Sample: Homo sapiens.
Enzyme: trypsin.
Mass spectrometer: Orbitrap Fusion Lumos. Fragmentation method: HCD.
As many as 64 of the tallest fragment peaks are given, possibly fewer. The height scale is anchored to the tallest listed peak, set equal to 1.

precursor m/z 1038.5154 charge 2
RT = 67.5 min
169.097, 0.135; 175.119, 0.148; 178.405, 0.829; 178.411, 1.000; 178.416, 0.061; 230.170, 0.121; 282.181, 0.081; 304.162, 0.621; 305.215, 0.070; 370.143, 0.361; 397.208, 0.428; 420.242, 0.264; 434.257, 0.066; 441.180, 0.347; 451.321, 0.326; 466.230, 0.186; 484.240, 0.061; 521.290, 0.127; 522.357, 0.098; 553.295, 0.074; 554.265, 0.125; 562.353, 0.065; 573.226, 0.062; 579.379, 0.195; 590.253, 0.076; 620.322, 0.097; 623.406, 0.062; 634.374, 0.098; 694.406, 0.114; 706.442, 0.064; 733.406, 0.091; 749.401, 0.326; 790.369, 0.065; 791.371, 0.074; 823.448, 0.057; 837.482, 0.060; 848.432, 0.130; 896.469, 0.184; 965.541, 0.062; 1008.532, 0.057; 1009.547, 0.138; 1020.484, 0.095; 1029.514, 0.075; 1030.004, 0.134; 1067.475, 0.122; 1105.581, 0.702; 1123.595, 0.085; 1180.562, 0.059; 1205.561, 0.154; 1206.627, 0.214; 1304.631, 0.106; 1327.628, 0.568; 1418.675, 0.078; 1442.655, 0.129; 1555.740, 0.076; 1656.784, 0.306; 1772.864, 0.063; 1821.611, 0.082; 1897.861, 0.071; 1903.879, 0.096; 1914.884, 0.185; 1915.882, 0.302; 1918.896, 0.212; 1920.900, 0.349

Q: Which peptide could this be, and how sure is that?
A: [TMTpro]-DTIDFLNYTVNGDER
Match probability: 0.99

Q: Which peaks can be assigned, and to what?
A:
1105.581  b7-H2O
304.162  y2
1327.628  y11
749.401  b4
1656.784  y14
420.242  b1
896.469  b5
175.119  y1
1009.547  b6
1030.004  precursor-NH3^2+
1442.655  y12
521.290  b2
1067.475  y9
634.374  b3
1123.595  b7
1555.740  y13
590.253  y5
1029.514  precursor-H2O^2+
305.215  cleaved tag
790.369  y7
1772.864  b13
573.226  y5-NH3
1180.562  y10

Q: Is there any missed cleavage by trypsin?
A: No missed cleavages.